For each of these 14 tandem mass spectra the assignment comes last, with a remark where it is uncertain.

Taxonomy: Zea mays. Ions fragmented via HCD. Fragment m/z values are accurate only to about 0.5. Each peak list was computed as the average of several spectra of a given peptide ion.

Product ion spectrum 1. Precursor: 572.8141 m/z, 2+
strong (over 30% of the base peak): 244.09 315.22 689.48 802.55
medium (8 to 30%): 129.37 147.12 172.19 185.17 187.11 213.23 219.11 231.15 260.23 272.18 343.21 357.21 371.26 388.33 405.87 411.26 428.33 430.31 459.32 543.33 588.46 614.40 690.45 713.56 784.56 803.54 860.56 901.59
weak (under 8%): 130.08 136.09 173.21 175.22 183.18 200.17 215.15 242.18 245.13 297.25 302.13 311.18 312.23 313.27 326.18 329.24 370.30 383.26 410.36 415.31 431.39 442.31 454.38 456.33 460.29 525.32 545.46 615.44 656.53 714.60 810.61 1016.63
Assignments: 147.12 [y1 +K], 260.23 [y2 +I], 388.33 [y3 +Q], 459.32 [y4 +A], 588.46 [y5 +E], 689.48 [y6 +T], 802.55 [y7 +L], 901.59 [y8 +V], 1016.63 [y9 +D], 244.09 [b3 +AGD], 343.21 [b4 +V], 456.33 [b5 +L], 130.08 [y1-NH3], 242.18 [y2-H2O], 370.30 [y3-H2O], 371.26 [y3-NH3], 784.56 [y7-H2O], 326.18 [b4-NH3], 315.22 [a4], 428.33 [a5], 460.29 [y4 M+1], 690.45 [y6 M+1], 803.54 [y7 M+1]
Interpretation: AGDVLTEAQIK 99%
Formula: C49H85N13O18 | Intensity explained: 60%

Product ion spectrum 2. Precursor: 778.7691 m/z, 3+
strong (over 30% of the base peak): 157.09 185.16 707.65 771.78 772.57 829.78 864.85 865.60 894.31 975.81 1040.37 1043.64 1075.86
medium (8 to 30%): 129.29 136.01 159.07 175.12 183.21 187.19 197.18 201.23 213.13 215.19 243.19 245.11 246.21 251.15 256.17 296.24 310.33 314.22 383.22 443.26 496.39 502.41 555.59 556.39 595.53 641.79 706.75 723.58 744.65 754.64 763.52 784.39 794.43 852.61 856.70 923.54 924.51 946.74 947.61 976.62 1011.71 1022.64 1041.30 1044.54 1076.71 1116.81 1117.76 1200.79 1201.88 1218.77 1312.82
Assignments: 175.12 [y1 +R], 246.21 [y2 +A], 383.22 [y3 +H], 496.39 [y4 +L], 595.53 [y5 +V], 723.58 [y6 +Q], 852.61 [y7 +E], 923.54 [y8 +A], 1022.64 [y9 +V], 1218.77 [y11 +PV], 744.65 [y13++ +RL], 794.43 [y14++ +V], 829.78 [y15++ +A], 894.31 [y16++ +E], 975.81 [y17++ +Y], 1040.37 [y18++ +E], 1075.86 [y19++ +A], 185.16 [b2 +AL], 256.17 [b3 +A], 502.41 [b9++], 1312.82 [b12 +LPV], 706.75 [b13++ +V], 157.09 [y1-H2O or a2], 136.01 [imm Y], 924.51 [y8 M+1]
Interpretation: ALAEYEAVRLPVVAEQVLHAR 99%
Formula: C105H172N30O30 | Intensity explained: 49%

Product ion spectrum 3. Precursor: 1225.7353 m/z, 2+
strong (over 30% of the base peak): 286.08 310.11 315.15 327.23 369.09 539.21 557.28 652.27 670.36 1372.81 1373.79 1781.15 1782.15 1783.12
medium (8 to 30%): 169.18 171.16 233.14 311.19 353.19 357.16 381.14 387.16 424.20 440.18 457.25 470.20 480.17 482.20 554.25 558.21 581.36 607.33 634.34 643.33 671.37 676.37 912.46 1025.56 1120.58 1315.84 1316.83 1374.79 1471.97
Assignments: 315.15 [y3 +PAK], 643.33 [y6 +LSK], 1315.84 [y12], 1372.81 [y13 +G], 1471.97 [y14 +V], 1781.15 [y17 +PVL], 470.20 [b5], 670.36 [b7 +TV], 554.25 [b6-NH3], 652.27 [b7-H2O], 327.23 [a4], 671.37 [b7 M+1], 1316.83 [y12 M+1], 1373.79 [y13 M+1], 1782.15 [y17 M+1]
Interpretation: ALGIDTVPVLVGPVSYLLLSKPAK 90%
Formula: C116H196N26O31 | Intensity explained: 49%

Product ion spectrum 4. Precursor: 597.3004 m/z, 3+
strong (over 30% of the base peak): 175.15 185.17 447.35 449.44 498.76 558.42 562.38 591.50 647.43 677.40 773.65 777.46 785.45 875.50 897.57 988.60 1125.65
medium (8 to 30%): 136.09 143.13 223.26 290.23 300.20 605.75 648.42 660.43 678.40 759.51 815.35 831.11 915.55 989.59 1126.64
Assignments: 447.35 [y3 +WNK], 562.38 [y4 +D], 677.40 [y5 +D], 875.50 [y7 +VV], 988.60 [y8 +I], 1125.65 [y9 +H], 773.65 [y13++], 831.11 [y14++ +D], 915.55 [b8], 660.43 [y5-NH3], 759.51 [y6-NH3], 647.43 [b6-H2O], 897.57 [b8-H2O], 449.44 [b8-H2O++], 605.75 [b11-H2O++], 591.50 [p-H2O+++], 648.42 [b6-H2O M+1], 678.40 [y5 M+1], 989.59 [y8 M+1], 1126.64 [y9 M+1]
Interpretation: EDLGIHHIVVDDWNK 99%
Formula: C80H120N22O25 | Intensity explained: 68%

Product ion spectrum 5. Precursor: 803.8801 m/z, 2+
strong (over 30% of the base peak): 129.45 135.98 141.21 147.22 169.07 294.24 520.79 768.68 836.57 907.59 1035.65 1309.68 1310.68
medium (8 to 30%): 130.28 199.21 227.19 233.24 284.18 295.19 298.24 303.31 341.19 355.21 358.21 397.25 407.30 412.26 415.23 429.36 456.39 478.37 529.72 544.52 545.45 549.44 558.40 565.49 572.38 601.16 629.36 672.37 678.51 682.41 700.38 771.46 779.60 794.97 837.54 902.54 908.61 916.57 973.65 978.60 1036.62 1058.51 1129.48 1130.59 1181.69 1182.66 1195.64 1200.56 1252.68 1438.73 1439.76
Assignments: 147.22 [y1 +K], 294.24 [y2 +F], 407.30 [y3 +L], 478.37 [y4 +A], 549.44 [y5 +A], 678.51 [y6 +E], 779.60 [y7 +T], 836.57 [y8 +G], 907.59 [y9 +A], 978.60 [y10 +A], 1035.65 [y11 +G], 1195.64 [y12 +C(+57.02)], 1252.68 [y13 +G], 1309.68 [y14 +G], 1438.73 [y15 +E], 768.68 [y16++ +P], 169.07 [b2 +AP], 298.24 [b3 +E], 355.21 [b4 +G], 412.26 [b5 +G], 572.38 [b6 +C(+57.02)], 629.36 [b7 +G], 700.38 [b8 +A], 771.46 [b9 +A], 1058.51 [b12 +GTE], 1129.48 [b13 +A], 1200.56 [b14 +A], 682.41 [b8-H2O], 141.21 [a2], 672.37 [a8], 794.97 [p-H2O++], 837.54 [y8 M+1], 908.61 [y9 M+1], 1036.62 [y11 M+1], 1130.59 [b13 M+1], 1310.68 [y14 M+1], 1439.76 [y15 M+1]
Interpretation: APEGGC(+57.02)GAAGTEAALFK 99%
Formula: C68H107N19O24S | Intensity explained: 68%

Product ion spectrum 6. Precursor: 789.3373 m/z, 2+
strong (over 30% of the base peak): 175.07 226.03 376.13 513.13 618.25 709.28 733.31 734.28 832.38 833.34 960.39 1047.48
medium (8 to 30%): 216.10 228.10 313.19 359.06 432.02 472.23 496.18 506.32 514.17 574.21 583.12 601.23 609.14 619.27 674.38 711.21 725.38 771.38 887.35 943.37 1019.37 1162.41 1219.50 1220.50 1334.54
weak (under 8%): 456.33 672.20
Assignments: 175.07 [y1 +R], 376.13 [y3 +SN], 618.25 [y5 +LE], 733.31 [y6 +D], 832.38 [y7 +V], 960.39 [y8 +Q], 1047.48 [y9 +S], 1162.41 [y10 +D], 1219.50 [y11 +G], 1334.54 [y12 +D], 359.06 [b3 +END], 226.03 [b2-H2O], 513.13 [b5-H2O], 216.10 [a2], 601.23 [b6-NH3 or y5-NH3], 943.37 [y8-NH3 or b9-NH3], 619.27 [y5 M+1], 734.28 [y6 M+1], 833.34 [y7 M+1], 1220.50 [y11 M+1]
Interpretation: ENDGDSQVDLESNR 99%
Formula: C60H96N20O30 | Intensity explained: 72%

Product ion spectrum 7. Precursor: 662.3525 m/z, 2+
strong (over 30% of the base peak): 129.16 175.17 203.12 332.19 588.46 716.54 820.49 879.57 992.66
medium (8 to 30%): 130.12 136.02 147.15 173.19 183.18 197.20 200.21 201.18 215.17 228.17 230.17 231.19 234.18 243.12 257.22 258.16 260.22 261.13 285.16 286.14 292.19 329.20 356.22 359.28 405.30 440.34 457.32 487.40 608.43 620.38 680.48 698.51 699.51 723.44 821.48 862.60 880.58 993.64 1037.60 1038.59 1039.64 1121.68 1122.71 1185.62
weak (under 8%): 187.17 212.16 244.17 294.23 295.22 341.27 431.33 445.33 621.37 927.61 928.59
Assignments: 147.15 [y1 +K], 260.22 [y2 +L], 359.28 [y3 +V], 487.40 [y4 +Q], 588.46 [y5 +T], 716.54 [y6 +Q], 879.57 [y7 +Y], 440.34 [y7++], 992.66 [y8 +L], 1121.68 [y9 +E], 203.12 [b2 +AM], 332.19 [b3 +E], 445.33 [b4 +L], 608.43 [b5 +Y], 129.16 [y1-H2O], 341.27 [y3-H2O], 698.51 [y6-H2O], 699.51 [y6-NH3], 431.33 [y7-H2O++], 175.17 [a2], 136.02 [imm Y], 880.58 [y7 M+1], 993.64 [y8 M+1], 1122.71 [y9 M+1]
Interpretation: AMELYQTQVLK 99%
Formula: C59H98N14O18S | Intensity explained: 60%

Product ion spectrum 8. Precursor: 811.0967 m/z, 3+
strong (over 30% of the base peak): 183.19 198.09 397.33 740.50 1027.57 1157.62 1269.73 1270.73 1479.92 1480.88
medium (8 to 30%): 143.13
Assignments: 397.33 [y3 +IHK], 1027.57 [y9], 1269.73 [y11 +IE], 1479.92 [y13 +PL], 740.50 [y13++], 198.09 [b3-H2O], 1270.73 [y11 M+1], 1480.88 [y13 M+1]
Interpretation: ASGLIFN(+0.98)TFPLIETDTLAEIHK 60%

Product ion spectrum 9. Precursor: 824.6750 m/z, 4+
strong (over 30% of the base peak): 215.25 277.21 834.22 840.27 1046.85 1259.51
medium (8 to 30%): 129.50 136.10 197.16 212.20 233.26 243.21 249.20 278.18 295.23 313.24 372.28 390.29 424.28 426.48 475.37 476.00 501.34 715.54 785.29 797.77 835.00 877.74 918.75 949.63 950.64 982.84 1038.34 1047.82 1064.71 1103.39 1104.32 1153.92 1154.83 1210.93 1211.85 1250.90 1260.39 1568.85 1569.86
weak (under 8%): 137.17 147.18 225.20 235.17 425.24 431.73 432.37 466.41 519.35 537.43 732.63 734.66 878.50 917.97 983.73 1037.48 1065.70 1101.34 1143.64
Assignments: 147.18 [y1 +K], 715.54 [y7], 949.63 [y9 +PH], 475.37 [y9++], 1064.71 [y10 +D], 797.77 [y14++], 982.84 [y17++ +EQL], 1046.85 [y18++ +Q], 1103.39 [y19++ +I], 1153.92 [y20++ +T], 1210.93 [y21++ +N], 1259.51 [y22++ +P], 877.74 [y23+++ +L], 243.21 [b2 +EL], 390.29 [b3 +F], 519.35 [b4 +E], 1037.48 [y18-H2O++], 225.20 [b2-H2O], 372.28 [b3-H2O], 501.34 [b4-H2O], 215.25 [a2], 1038.34 [b17++ or y18-NH3++], 950.64 [y9 M+1], 1065.70 [y10 M+1]
Interpretation: ELFEFLPNTIQEQLMLERDPHGNVQVAK 99%
Formula: C147H231N39O45S | Intensity explained: 42%

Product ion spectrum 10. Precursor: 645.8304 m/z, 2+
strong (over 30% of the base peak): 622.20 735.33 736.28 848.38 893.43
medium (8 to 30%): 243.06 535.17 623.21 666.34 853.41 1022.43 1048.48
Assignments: 535.17 [y5], 622.20 [y6 +S], 735.33 [y7 +I], 848.38 [y8 +I], 1048.48 [y10 +EA], 243.06 [b2 +EL], 623.21 [y6 M+1], 736.28 [y7 M+1]
Interpretation: ELEAIISSADSR 90%
Formula: C53H91N15O22 | Intensity explained: 78%

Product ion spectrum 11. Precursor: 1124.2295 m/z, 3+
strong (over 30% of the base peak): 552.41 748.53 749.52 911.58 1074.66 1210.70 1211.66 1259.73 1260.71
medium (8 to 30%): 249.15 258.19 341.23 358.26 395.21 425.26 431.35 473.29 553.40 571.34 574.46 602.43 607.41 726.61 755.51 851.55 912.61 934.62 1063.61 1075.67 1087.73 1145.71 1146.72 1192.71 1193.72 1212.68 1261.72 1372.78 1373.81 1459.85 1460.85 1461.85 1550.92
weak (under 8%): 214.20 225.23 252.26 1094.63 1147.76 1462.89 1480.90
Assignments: 552.41 [y4], 748.53 [y6 +PV], 911.58 [y7 +Y], 1074.66 [y8 +Y], 1145.71 [y9 +A], 1259.73 [y10 +N], 1372.78 [y11 +L], 1459.85 [y12 +S], 1260.71 [y22++], 358.26 [b3 +ELD], 1063.61 [b9], 1210.70 [b10 +F], 1550.92 [b14], 258.19 [y2-H2O], 225.23 [b2-H2O], 341.23 [b3-NH3], 1192.71 [b10-H2O], 851.55 [b7 or y14-H2O++], 553.40 [y4 M+1], 749.52 [y6 M+1], 912.61 [y7 M+1], 1075.67 [y8 M+1], 1146.72 [y9 M+1], 1193.72 [b10-H2O M+1], 1211.66 [b10 M+1], 1373.81 [y11 M+1], 1460.85 [y12 M+1]
Interpretation: ELDVPC(+57.02)HVLFPTAATM(+15.99)LSLNAYYPVYLEK 90%
Formula: C156H236N34O45S2 | Intensity explained: 75%

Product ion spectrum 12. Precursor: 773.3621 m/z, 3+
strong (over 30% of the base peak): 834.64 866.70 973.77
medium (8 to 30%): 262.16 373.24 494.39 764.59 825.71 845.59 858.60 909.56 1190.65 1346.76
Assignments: 909.56 [y7], 866.70 [y15++], 973.77 [y17++ +TL], 373.24 [b3 +DEQ]
Interpretation: DEQTLASYGVETDHTIHM(+15.99)VR 60%

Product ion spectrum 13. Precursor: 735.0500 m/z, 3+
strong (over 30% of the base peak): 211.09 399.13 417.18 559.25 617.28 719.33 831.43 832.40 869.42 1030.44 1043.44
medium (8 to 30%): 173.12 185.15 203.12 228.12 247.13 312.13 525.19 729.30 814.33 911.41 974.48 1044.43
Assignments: 417.18 [y3 +QNR], 617.28 [y5 +SI], 831.43 [y7 +IT], 974.48 [b9], 399.13 [y3-H2O], 911.41 [y8-NH3], 559.25 [b5-NH3], 814.33 [y15++ or y7-NH3], 832.40 [y7 M+1]
Interpretation: AFDNQLGLDSLTPITSIQNR 90%
Formula: C95H155N27O33 | Intensity explained: 46%

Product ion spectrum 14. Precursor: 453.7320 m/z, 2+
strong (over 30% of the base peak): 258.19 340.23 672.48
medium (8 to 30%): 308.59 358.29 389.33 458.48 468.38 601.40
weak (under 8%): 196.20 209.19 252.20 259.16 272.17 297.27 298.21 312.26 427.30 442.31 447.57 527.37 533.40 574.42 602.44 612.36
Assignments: 389.33 [y3 +LEK], 601.40 [y5 +DP], 672.48 [y6 +A], 258.19 [y2-H2O], 468.38 [y4-H2O], 602.44 [y5 M+1]
Interpretation: AYADPLEK 90%
Formula: C41H63N9O14 | Intensity explained: 58%